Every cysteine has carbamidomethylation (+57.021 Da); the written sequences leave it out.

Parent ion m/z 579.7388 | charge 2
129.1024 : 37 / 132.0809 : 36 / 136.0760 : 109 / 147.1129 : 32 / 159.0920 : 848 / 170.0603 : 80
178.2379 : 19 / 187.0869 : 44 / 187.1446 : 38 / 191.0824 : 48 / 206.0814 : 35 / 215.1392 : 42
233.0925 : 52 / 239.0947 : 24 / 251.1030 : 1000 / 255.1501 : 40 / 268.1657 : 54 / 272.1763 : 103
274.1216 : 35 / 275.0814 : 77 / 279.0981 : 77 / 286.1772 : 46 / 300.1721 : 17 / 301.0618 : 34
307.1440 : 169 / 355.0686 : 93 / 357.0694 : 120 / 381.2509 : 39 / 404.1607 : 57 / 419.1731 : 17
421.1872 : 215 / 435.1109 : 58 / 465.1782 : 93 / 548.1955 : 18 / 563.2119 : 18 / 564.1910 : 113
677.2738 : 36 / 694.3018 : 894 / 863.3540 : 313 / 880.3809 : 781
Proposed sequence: DYWLCNCK
Confidence in the match: 0.99
Modified residues: only the fixed ones
Elemental formula: C50H71N13O15S2
Cleavages seen: 5 of 7
Observed mass: 1157.463 Da
Stretches of unproven order: D1-Y2, L4-C5
Fragment matches: y1 147.1129; y2 307.1440; y3 421.1872; y5 694.3018; y6 880.3809; b2 279.0981; b3 465.1782; y1-H2O 129.1024; y3-NH3 404.1607; y4-NH3 564.1910; y5-NH3 677.2738; y6-NH3 863.3540; a2 251.1030; WL-CO internal 272.1763; LC internal 274.1216; CN internal 275.0814; WL internal 300.1721; CNC internal 435.1109; LCNC internal 548.1955; immonium Y 136.0760; immonium W 159.0920

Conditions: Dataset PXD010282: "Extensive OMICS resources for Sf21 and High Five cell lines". Species in the dataset: Spodoptera frugiperda and Trichoplusia ni. The sample: strain: High Five; material: cells; extract: tryptic peptides, high pH reversed-phase prefractionated; method: MaxQuant Andromeda peak list, HCD FTMS. The digest was prepared with trypsin. Charge deconvolution was applied to those fragments whose charge was readable.